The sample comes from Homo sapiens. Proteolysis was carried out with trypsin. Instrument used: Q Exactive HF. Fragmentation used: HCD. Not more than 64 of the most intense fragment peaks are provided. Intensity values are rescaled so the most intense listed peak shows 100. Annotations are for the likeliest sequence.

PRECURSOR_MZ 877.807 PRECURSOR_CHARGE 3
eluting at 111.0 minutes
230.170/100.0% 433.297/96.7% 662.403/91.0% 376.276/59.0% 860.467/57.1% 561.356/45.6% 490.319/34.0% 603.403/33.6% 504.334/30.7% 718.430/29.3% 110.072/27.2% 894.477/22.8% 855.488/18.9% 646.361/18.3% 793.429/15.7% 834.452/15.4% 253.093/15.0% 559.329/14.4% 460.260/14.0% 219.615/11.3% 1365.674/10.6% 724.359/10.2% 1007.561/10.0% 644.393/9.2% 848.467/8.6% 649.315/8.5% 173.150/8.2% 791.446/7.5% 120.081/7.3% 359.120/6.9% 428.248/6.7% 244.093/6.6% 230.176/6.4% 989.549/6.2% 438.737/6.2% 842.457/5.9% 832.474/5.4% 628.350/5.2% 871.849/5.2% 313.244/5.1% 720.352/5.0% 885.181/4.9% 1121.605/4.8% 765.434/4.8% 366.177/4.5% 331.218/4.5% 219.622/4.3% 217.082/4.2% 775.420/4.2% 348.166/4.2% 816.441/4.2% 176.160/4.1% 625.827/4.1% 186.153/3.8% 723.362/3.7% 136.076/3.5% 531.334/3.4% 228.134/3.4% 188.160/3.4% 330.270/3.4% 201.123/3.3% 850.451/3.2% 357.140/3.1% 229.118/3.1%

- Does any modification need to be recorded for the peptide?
  Yes, it is modified: a TMT 6/10/11-plex tag on the N-terminus and a TMT 6/10/11-plex tag on K20.

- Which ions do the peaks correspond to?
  {"376.28": "y1 +K(tmt)", "433.30": "y2 +G", "490.32": "y3 +G", "603.40": "y4 +I", "718.43": "y5 +D", "855.49": "y6 +H", "428.25": "y6²⁺", "331.22": "b1 +(tmt)-T", "460.26": "b2 +E", "559.33": "b3 +V", "646.36": "b4 +S", "793.43": "b5 +F", "894.48": "b6 +T", "1007.56": "b7 +L", "1121.61": "b8 +N", "1365.67": "b10 +ED", "860.47": "y14-H2O²⁺", "628.35": "b4-H2O", "775.42": "b5-H2O", "989.55": "b7-H2O", "531.33": "a3", "765.43": "a5", "201.12": "int. EV-CO", "228.13": "int. LN", "229.12": "int. EV", "244.09": "int. NE", "253.09": "int. HD", "359.12": "int. NED", "366.18": "int. IHD", "110.07": "immonium H", "120.08": "immonium F", "230.17": "intact tag"}

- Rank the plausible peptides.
  #1 (tmt)-TEVSFTLNEDLANIHDIGGK(tmt) 0.99

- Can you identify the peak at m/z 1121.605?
  m/z 1121.605 is identified as b8, representing the first 8 residues (TEVSFTLN), charge 1+.

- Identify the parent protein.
  General transcription factor IIF subunit 2 (GTF2F2, P13984), residues 52 to 71.